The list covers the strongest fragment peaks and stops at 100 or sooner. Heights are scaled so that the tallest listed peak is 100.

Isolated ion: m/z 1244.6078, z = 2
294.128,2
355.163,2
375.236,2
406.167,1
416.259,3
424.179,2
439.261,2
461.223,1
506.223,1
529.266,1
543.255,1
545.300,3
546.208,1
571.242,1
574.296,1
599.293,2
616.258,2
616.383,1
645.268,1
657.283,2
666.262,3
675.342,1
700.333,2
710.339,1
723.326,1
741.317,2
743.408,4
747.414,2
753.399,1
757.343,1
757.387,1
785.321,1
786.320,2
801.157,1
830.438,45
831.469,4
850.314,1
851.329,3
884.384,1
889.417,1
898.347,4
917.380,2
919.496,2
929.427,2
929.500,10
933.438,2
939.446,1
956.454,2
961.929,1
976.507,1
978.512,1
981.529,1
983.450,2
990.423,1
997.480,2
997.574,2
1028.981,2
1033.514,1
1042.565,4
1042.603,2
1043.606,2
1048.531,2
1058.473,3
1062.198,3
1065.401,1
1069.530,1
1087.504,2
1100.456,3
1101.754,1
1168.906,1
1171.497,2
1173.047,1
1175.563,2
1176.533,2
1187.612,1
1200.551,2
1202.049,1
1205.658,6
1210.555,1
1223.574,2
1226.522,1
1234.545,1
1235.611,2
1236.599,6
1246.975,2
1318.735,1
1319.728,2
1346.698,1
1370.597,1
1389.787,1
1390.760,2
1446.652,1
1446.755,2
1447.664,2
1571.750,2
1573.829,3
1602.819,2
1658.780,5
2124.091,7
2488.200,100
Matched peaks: 416.259 y3, 545.300 y4, 743.408 y6, 785.321 b6, 830.438 y7, 929.500 y8, 1033.514 y18^2, 1042.603 y9, 1043.606 y9 13C, 1205.658 y10, 1235.611 prec-H2O^2, 1318.735 y11, 1319.728 y11 13C, 1389.787 y12, 1446.652 b12, 1447.664 b12 13C, 1658.780 b14, 2488.200 prec
Ranking: {"TFC[Propionamide]FTNEGQALYLVSPTEIQR": "99%"}
Mods: propionamide on C3
Chemical formula: C111H170N28O35S
Precursor error: -3.8 ppm
Explained intensity: 56%
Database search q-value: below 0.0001
Source protein: Syntaxin-binding protein 5-like (STXBP5L, Q9Y2K9)
Protein positions: 1030-1050
Observed mass: 2487.201 Da

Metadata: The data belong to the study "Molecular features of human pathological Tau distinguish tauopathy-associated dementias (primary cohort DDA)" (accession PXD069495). Sample source (organism): Homo sapiens. Recorded for this sample: material: cerebral cortex; clinical group: chronic traumatic encephalopathy; extract: sarkosyl-insoluble fraction. Digest: trypsin. Mass spectrometer: timsTOF Pro.